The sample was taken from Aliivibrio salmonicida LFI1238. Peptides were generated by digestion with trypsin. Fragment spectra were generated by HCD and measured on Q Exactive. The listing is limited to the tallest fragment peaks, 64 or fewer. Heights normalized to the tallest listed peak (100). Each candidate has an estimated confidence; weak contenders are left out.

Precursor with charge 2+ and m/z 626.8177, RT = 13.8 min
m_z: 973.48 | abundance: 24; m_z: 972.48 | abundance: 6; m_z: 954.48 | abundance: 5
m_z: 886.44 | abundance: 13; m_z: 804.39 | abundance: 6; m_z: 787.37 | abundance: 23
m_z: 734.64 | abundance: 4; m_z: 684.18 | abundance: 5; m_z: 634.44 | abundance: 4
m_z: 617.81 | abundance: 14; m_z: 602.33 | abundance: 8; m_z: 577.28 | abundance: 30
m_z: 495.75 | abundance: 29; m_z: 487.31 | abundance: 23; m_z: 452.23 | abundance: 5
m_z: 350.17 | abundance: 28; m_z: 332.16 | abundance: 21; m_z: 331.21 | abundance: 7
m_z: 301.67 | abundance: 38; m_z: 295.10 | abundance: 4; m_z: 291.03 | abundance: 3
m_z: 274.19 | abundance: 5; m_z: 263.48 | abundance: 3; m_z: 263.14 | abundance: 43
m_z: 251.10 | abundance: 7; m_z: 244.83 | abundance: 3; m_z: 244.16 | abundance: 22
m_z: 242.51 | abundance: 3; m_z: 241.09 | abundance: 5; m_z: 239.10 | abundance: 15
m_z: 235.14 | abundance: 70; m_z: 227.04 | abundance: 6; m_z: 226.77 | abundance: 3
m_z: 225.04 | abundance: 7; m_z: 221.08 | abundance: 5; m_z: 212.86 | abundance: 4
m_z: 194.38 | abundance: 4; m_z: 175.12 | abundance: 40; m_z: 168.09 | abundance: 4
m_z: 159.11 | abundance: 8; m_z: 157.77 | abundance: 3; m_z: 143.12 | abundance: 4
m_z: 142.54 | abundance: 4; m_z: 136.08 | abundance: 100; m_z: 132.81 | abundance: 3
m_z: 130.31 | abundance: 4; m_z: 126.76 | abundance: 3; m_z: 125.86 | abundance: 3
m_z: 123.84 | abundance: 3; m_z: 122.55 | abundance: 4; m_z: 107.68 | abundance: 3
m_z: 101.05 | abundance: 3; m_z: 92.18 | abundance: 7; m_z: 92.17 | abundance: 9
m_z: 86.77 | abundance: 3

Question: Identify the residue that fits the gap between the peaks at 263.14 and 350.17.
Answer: Subtraction gives 87.03, which matches the residue mass of serine (S) (87.03).

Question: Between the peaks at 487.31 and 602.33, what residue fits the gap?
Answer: For a gap of 115.02, the match is aspartate (D), with residue mass 115.03.

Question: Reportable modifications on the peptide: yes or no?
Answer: Nope.

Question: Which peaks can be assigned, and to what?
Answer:
175.12 y1
274.19 y2
487.31 y4
602.33 y5
301.67 y5(2+)
804.39 y7
452.23 y8(2+)
495.75 y9(2+)
577.28 y10(2+)
263.14 b2
350.17 b3
787.37 y7-NH3
886.44 y8-NH3
972.48 y9-H2O
973.48 y9-NH3
332.16 b3-H2O
235.14 a2
617.81 precursor-H2O(2+)
251.10 int. YS
136.08 Imm-Y

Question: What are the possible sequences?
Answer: VYSVSDDGRVR [almost certain, 99%]